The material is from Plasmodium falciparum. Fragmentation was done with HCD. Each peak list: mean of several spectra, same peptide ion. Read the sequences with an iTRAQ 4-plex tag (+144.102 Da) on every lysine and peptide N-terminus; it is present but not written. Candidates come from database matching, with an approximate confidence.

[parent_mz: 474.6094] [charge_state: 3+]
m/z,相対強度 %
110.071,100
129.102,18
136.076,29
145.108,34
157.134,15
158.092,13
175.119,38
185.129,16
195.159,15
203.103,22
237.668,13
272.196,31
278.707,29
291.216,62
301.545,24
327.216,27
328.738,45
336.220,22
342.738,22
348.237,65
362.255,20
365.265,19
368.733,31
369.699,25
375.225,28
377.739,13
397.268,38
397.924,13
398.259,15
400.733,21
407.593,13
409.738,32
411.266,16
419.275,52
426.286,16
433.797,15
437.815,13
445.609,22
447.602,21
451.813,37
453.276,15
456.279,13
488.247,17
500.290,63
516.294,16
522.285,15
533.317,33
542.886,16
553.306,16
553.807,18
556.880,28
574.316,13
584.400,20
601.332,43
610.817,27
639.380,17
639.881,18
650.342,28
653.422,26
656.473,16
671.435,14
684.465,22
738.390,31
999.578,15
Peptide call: RGLLSM[Oxidation]ANAGK
Chance of being right: 99%
Calculated monoisotopic mass: 1420.8064 Da
Intensity explained: 27%
What each peak is: cleaved tag = 145.108; y1 = 291.216; b5-18^2+ = 327.216; b5^2+ = 336.220; y2 = 348.237; b6-18^2+ = 400.733; b6^2+ = 409.738; y3 = 419.275; p-64^3+ = 453.276; y4-17 = 516.294; y4 = 533.317; b4 = 584.400; b5-18 = 653.422; b5 = 671.435